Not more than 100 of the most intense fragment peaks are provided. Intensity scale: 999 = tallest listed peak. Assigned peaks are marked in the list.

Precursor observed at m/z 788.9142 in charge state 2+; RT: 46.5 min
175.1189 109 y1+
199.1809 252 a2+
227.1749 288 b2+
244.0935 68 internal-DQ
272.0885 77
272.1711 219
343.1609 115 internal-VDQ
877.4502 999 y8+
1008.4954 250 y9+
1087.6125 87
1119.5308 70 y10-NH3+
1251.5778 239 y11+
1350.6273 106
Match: LIVDQMPSYGVAQR (0.90)
Modifications: none
Chemical formula: C69H113N19O21S
Bonds covered: 5 of 13
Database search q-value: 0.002
Observed mass: 1575.814 Da
Stretches of unproven order: D4-Q5, P7-Q13

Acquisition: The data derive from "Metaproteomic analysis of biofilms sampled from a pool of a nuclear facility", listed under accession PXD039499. Sample details: organism: biofilm bacterial community (Sphingomonas, Caulobacter, Acidovorax); material: biofilm scraped from pool wall; setting: storage pool for radioactive materials in a nuclear facility. enzyme=trypsin. Spectrometer: Q Exactive HF.